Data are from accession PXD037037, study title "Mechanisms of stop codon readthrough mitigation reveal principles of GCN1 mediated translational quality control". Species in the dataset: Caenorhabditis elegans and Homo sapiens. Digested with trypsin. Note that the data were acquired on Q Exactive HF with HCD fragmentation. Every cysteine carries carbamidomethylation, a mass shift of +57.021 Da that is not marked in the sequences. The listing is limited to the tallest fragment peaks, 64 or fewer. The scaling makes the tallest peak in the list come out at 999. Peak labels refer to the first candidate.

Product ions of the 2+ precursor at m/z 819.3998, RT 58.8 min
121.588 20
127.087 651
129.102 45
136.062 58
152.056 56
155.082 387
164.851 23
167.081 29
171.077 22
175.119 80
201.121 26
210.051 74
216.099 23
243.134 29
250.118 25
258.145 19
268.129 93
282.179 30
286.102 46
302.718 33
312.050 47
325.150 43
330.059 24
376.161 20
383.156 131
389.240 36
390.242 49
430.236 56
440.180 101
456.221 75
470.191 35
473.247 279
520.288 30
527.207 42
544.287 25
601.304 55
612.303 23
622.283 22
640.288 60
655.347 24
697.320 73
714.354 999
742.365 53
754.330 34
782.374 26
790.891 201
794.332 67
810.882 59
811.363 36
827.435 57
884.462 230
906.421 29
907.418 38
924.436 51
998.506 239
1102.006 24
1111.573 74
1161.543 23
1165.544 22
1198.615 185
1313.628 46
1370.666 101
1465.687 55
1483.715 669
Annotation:
a2: 127.087
b2: 155.082
internal-P(ox)G: 171.077
y1: 175.119
internal-SL: 201.121
b3-H2O: 250.118
b3: 268.129
internal-P(ox)GD: 286.102
b4: 325.150
internal-PP(ox)GD: 383.156
b5: 440.180
y4-NH3: 456.221
internal-PP(ox)GDS: 470.191
y4: 473.247
b6: 527.207
y5: 544.287
y6: 601.304
b7-H2O: 622.283
b7: 640.288
y7-NH3: 697.320
y7: 714.354
y15^2: 742.365
b8: 754.330
y16-NH3^2: 782.374
y16^2: 790.891
b9-NH3: 794.332
parent-NH3^2: 810.882
b9: 811.363
y8: 827.435
y9: 884.462
b10-H2O: 906.421
b10-NH3: 907.418
b10: 924.436
y10: 998.506
y11: 1111.573
b13: 1165.544
y12: 1198.615
y13: 1313.628
y14: 1370.666
y15-H2O: 1465.687
y15: 1483.715
Ranked matches: {"GPP(ox)GDSLNGLP(ox)GAP(ox)GQR": "more likely than not, 75%"}
Measured neutral mass: 1636.785 Da